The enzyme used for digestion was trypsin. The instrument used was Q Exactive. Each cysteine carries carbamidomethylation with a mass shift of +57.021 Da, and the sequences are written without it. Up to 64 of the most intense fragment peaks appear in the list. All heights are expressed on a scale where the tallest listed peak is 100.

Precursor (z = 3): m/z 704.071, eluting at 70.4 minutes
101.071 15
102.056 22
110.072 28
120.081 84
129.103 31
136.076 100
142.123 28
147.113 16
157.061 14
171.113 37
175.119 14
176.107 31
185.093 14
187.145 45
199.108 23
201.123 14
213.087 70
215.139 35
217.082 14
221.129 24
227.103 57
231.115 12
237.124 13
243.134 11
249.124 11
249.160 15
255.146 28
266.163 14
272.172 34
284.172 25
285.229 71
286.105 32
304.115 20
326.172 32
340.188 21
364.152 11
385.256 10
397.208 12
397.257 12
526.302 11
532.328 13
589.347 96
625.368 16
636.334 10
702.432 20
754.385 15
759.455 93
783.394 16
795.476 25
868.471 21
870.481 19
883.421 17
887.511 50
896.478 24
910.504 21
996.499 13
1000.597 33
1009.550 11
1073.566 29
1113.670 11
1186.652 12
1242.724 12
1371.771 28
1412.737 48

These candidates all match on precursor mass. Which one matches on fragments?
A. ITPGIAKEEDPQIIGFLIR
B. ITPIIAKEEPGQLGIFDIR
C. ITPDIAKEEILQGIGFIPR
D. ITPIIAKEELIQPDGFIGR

Answer: C
b and y ions with a match: 2 for A, 2 for B, 14 for C and 2 for D.

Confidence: 0.99
Peaks accounted for:
y1	175.119
y2	272.172
y3	385.256
y4	532.328
y5	589.347
y6	702.432
y7	759.455
y8	887.511
y9	1000.597
y10	1113.670
y11	1242.724
y12	1371.771
b2	215.139
b8	868.471
y2-NH3	255.146
y8-NH3	870.481
a2	187.145
PDI internal	326.172
PDIA internal	397.208
Imm-Q	101.071
Imm-E	102.056
Imm-F	120.081